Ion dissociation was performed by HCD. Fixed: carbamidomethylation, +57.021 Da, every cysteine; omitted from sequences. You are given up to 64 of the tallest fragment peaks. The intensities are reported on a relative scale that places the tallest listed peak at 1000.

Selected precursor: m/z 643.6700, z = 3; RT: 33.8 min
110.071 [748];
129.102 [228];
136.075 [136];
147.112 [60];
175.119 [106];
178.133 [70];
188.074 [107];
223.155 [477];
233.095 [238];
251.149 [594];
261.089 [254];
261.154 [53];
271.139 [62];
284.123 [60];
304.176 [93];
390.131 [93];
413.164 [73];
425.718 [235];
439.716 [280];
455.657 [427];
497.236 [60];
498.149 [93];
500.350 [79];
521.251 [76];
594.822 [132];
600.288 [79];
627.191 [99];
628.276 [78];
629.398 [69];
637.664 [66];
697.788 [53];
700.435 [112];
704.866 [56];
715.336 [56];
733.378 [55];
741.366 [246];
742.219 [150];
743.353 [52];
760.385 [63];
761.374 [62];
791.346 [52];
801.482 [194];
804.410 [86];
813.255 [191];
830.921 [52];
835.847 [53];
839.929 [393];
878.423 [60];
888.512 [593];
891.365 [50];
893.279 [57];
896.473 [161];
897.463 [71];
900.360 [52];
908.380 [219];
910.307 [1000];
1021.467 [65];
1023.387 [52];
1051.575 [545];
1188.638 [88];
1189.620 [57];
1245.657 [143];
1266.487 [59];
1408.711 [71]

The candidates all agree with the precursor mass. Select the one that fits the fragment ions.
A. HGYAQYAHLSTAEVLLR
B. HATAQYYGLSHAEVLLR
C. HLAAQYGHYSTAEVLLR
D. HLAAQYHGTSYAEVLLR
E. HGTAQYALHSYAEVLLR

C - HLAAQYGHYSTAEVLLR.

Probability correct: 99%
What each peak is: immonium H at 110.071, immonium Y at 136.075, y(1) at 175.119, a(2) at 223.155, b(2) at 251.149, int. AAQ at 271.139, b(3)-H2O at 304.176, b(8) 2+ at 439.716, y(4) at 500.350, b(9) 2+ at 521.251, y(10) 2+ at 594.822, y(5) at 629.398, precursor-H2O 3+ at 637.664, y(6) at 700.435, y(12) 2+ at 704.866, b(7) at 741.366, y(13)-NH3 2+ at 760.385, y(7) at 801.482, y(14) 2+ at 804.410, y(15)-H2O 2+ at 830.921, y(15) 2+ at 839.929, b(8) at 878.423, y(8) at 888.512, y(16) 2+ at 896.473, y(9) at 1051.575, y(10) at 1188.638, y(11) at 1245.657, y(12) at 1408.711